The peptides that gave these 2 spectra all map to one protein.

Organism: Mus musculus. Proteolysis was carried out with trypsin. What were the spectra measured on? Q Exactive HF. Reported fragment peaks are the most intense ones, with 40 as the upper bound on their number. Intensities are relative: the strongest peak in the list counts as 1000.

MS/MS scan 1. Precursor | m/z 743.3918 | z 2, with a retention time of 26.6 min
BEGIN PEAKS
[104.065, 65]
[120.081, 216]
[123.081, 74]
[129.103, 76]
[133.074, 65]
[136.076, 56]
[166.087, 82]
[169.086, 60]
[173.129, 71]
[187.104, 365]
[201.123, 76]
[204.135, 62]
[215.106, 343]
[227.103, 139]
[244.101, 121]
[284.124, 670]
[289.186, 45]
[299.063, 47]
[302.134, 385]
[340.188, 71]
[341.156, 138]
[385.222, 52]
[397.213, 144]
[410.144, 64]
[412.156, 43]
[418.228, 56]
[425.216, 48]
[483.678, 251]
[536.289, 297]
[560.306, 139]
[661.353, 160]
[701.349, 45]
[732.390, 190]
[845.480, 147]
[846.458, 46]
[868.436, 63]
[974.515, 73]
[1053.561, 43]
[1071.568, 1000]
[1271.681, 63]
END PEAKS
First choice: DVSLPEIATGGLEGK (prob. 99%)
Fragment ions:
129.103,y1-18
173.129,int(SL-28)
187.104,a2
201.123,int(SL)
204.135,y2
215.106,b2
227.103,int(PE)
284.124,b3-18
302.134,b3
340.188,int(LPE)
397.213,b4-18
536.289,y11^2+
560.306,y6
661.353,y7
732.390,y8
845.480,y9
974.515,y10
1053.561,y11-18
1071.568,y11
1271.681,y13

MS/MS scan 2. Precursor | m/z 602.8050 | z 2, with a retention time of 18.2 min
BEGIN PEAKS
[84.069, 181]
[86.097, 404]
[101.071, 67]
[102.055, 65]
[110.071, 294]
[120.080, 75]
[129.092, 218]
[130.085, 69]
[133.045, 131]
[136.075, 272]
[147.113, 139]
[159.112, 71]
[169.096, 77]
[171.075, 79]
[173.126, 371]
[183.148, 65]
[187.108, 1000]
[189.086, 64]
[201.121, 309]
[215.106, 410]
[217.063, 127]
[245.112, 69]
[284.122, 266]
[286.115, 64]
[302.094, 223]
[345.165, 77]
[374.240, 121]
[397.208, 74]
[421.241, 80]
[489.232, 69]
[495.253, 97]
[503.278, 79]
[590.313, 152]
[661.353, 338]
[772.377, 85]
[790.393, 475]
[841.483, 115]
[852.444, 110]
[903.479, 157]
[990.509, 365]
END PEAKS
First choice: DVSLEASEGAVK (prob. 99%)
Fragment ions:
86.097,imm. L/I
102.055,imm. E
130.085,y1-17
147.113,y1
173.126,int(SL-28)
187.108,a2
201.121,int(SL)
284.122,b3-18
374.240,y4
397.208,b4-18
503.278,y5
590.313,y6
661.353,y7
772.377,y8-18
790.393,y8
903.479,y9
990.509,y10

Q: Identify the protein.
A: AHNAK nucleoprotein (Ahnak, E9Q616).